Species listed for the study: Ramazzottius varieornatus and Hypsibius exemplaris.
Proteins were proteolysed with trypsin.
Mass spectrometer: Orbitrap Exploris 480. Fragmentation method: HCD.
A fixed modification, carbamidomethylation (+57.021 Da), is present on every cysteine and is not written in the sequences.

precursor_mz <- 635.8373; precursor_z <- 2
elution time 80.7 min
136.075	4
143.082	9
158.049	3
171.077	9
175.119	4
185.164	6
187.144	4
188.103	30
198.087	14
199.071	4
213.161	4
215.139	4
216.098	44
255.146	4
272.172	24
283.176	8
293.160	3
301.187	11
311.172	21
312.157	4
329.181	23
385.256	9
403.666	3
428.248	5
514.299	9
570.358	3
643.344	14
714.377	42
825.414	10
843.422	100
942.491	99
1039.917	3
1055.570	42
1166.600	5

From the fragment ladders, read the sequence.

The uncharged mass of the precursor at m/z 635.8373 (2+) is 1269.660 Da.

With water plus a proton (19.018) as the starting point, the y ladder from the C-terminus reads:
y1 175.119: +156.101 = R
y2 272.172: +97.053 = P
y3 385.256: +113.084 = L/I
y4 514.299: +129.043 = E
y5 643.344: +129.045 = E
y6 714.377: +71.033 = A
y7 843.422: +129.045 = E
y8 942.491: +99.069 = V
y9 1055.570: +113.079 = L/I
Taking the last y ion from MH+ leaves 215.10 = possibly N + T, or Q + S (order not shown)

b ladder, starting at 1.007 for a proton, read from the N-terminus:
b2 216.098: +215.091 = possibly N + T, or Q + S (order not shown)
b3 329.181: +113.083 = L/I
b4 428.248: +99.067 = V

Sequence with mass gaps: <gap 215.091>LVEAEELPR. Each L may be isoleucine.

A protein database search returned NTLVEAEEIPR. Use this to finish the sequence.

The gap of 215.091 is NT, calculated 215.091.
Peptide mass: 1269.656 Da (calculated).

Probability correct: 99%
Fragment assignments: 843.42 = y7; 942.49 = y8; 216.10 = b2; 1055.57 = y9; 714.38 = y6; 188.10 = a2; 272.17 = y2; 329.18 = b3; 311.17 = b3-H2O; 198.09 = b2-H2O; 643.34 = y5; 301.19 = a3; 825.41 = y7-H2O; 385.26 = y3; 514.30 = y4; 185.16 = internal LV-CO; 428.25 = b4; 255.15 = y2-NH3; 213.16 = internal LV; 215.14 = internal TL; 312.16 = b3-NH3; 175.12 = y1; 199.07 = b2-NH3; 187.14 = internal TL-CO